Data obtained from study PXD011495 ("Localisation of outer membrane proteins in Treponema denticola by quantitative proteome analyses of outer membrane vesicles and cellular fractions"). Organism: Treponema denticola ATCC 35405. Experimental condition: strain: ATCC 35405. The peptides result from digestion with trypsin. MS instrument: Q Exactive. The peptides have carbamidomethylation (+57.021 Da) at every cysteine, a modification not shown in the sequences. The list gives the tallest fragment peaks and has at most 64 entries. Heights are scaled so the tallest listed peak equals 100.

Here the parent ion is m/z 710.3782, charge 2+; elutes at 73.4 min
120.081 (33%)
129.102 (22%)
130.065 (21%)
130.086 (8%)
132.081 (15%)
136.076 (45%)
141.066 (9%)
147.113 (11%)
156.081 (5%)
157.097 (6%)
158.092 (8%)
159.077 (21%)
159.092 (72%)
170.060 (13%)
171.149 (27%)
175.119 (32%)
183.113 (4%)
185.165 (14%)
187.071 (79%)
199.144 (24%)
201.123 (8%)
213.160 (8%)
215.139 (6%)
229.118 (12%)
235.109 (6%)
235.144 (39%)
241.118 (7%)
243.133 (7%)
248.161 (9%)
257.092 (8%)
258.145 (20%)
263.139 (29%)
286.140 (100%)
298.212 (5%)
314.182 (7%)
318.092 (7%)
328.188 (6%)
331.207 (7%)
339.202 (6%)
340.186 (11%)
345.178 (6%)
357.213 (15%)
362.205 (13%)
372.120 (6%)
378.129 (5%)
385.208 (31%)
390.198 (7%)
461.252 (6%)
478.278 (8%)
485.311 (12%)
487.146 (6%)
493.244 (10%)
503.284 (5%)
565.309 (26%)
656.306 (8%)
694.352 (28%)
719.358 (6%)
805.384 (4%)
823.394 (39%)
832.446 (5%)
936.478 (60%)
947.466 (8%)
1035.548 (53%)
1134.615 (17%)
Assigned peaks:
175.119	y1
331.207	y3
478.278	y4
565.309	y5
694.352	y6
823.394	y7
936.478	y8
1035.548	y9
1134.615	y10
187.071	b2
286.140	b3
385.208	b4
158.092	y1-NH3
314.182	y3-NH3
461.252	y4-NH3
805.384	y7-H2O
159.077	a2
258.145	a3
357.213	a4
129.102	GV-CO internal
157.097	GV internal
171.149	VV-CO internal
185.165	VI-CO internal
199.144	VV internal
201.123	EV-CO internal
213.160	VI internal
215.139	IE-CO internal
229.118	EV internal
235.109	SF internal
243.133	IE internal
298.212	VVV internal
328.188	EVV internal
120.081	immonium F
Candidates, best first:
  GEVVVIEESFGVR - very strong
Modified residues: none
Molecular formula: C63H102N16O21
Calculated monoisotopic mass: 1418.7405 Da
Mass error: +0.9 ppm
Matched intensity: 64%
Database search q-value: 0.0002
From protein: Flagellar motor switch protein FliN (fliY, F7ITY1)
Location: 367-379
Organism: Treponema denticola
Stretches of unproven order: G1-E2, G11-V12